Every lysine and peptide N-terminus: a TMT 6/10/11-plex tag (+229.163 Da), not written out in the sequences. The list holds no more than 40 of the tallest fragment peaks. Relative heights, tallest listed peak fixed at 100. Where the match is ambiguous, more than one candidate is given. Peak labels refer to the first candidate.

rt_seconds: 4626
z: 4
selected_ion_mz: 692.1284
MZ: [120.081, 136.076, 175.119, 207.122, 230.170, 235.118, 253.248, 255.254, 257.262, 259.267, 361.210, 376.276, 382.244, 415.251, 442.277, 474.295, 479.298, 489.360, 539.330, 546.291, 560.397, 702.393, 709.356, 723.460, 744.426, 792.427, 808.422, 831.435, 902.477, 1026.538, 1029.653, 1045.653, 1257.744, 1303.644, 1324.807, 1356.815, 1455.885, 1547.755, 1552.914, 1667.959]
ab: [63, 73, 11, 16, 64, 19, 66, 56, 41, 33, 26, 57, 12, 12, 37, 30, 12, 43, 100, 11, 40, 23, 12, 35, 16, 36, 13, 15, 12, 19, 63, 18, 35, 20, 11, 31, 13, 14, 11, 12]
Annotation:
539.330 → y_5
136.076 → imm(Y)
230.170 → tag ion
120.081 → imm(F)
1029.653 → b_5
442.277 → y_4
474.295 → b_2
361.210 → b_1
702.393 → y_6
175.119 → y_1
Proposed peptides:
1. MIPTKPM(ox)VVETFSQYPPLGR, likely
2. MIPTKP(ox)MVVETFSQYPPLGR, long shot
3. MIP(ox)TKPMVVETFSQYPPLGR, long shot
Protein: Elongation factor 1-alpha (KIW84_076756, A0A9D4VXC7)
Protein's organism: Pisum sativum

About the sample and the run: Sample organism: Lathyrus oleraceus subsp. oleraceus. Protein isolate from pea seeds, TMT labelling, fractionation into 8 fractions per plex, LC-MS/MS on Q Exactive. Recorded for this sample: material: seed protein isolate. The digesting enzyme was trypsin. Data acquired on Q Exactive.